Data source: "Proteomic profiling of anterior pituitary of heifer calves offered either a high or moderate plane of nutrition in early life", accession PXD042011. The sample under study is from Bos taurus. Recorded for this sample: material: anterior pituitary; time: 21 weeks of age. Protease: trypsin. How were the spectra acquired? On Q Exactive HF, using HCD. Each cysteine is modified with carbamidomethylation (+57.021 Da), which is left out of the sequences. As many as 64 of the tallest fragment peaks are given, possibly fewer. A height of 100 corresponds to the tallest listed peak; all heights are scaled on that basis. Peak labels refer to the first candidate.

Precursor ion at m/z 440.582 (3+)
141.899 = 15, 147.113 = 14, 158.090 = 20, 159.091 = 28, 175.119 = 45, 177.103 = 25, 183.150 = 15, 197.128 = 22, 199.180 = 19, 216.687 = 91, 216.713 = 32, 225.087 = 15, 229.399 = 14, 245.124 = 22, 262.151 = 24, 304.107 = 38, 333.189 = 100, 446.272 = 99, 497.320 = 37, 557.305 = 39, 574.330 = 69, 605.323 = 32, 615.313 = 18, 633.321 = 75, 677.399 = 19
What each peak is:
158.09 y1-NH3
175.12 y1
245.12 y2-NH3
262.15 y2
333.19 y3
446.27 y4
557.31 y5-NH3
574.33 y5
615.31 b5-H2O
633.32 b5
Ranking:
* KFDELLQLASR	very high, 99%
Elemental formula: C59H98N16O18
Organism: Bos taurus